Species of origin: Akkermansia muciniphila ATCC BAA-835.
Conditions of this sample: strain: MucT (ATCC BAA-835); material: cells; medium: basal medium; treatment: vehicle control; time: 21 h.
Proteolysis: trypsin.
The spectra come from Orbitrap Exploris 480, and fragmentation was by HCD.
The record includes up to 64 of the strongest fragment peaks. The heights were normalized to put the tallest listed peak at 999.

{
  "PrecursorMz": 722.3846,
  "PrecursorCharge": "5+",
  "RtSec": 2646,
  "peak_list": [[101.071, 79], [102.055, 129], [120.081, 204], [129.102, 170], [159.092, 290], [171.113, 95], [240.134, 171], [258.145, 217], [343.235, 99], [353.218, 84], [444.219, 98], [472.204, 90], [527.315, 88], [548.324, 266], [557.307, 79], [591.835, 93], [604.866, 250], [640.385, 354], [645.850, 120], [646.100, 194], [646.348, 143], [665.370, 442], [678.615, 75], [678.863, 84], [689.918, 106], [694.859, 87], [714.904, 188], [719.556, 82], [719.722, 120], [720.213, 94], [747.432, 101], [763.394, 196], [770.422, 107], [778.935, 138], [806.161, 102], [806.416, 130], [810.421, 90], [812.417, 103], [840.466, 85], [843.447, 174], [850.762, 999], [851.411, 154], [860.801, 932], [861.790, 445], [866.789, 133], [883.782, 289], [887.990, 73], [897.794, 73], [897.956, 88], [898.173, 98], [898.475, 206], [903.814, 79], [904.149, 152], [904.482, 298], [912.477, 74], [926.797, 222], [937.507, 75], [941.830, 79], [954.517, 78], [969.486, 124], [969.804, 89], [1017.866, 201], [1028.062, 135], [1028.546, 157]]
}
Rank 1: IGSLWGGDLEPGGWKFLDDADVALSLKNPPRQR
Match confidence: fairly high, 90%
Formula: C163H251N45O48; Precursor mass error: +7.8 ppm; Matched intensity: 40%; Bonds covered: 13 of 32; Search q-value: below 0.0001; Observed mass: 3606.887 Da; Residues the ladder does not order: I1-G2, L4-W5, G6-L9, P11-K15, L17-D18, D19-A20, S25-R33
Labelled peaks: 101.071 (imm(Q)) | 102.055 (imm(E)) | 120.081 (imm(F)) | 159.092 (imm(W)) | 171.113 (b2) | 240.134 (b3-18) | 258.145 (b3) | 353.218 (b4-18) | 548.324 (y9^2) | 557.307 (b5) | 604.866 (y10^2) | 640.385 (y11^2) | 689.918 (y12^2) | 747.432 (y13^2) | 840.466 (y15^2) | 860.801 (y23^3) | 903.814 (y24^3) | 904.149 (y24^3+i) | 904.482 (y24^3+2i) | 954.517 (y17^2) | 1017.866 (y28^3) | 1028.062 (y18^2)